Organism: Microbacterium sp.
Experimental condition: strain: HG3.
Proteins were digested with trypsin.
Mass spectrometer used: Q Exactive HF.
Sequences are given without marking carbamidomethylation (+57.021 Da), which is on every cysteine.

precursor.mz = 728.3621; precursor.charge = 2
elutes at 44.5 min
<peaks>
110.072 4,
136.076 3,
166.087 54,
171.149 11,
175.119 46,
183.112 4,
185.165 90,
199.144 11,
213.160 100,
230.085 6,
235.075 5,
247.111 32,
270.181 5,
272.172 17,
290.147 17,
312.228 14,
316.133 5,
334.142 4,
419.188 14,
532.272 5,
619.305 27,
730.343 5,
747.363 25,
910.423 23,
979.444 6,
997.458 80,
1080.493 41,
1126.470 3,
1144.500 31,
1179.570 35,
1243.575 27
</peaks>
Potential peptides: {"IVVM(ox)SYQSLEDR": "near certain"}
Modifications: oxidation on M4
Chemical formula: C62H102N16O22S
Monoisotopic mass: 1454.7075 Da
Error: +1.5 ppm
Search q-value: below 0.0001
Protein: 16S rRNA (Cytosine(1402)-N(4))-methyltransferase RsmH (rsmH, A0ACD4BA88)
Residues the ladder does not order: I1-V2
Interpreted peaks:
- 136.076: imm. Y
- 171.149: int VV-CO
- 175.119: y1+
- 185.165: a2+
- 199.144: int VV
- 213.160: b2+
- 235.075: int M(ox)S
- 247.111: int VM(ox)
- 290.147: y2+
- 312.228: b3+
- 316.133: int VM(ox)S-H2O
- 334.142: int VM(ox)S
- 419.188: y3+
- 532.272: y4+
- 619.305: y5+
- 730.343: y6-NH3+
- 747.363: y6+
- 910.423: y7+
- 979.444: y8-H2O+
- 997.458: y8+
- 1080.493: y9-CH4SO+
- 1144.500: y9+
- 1179.570: y10-CH4SO+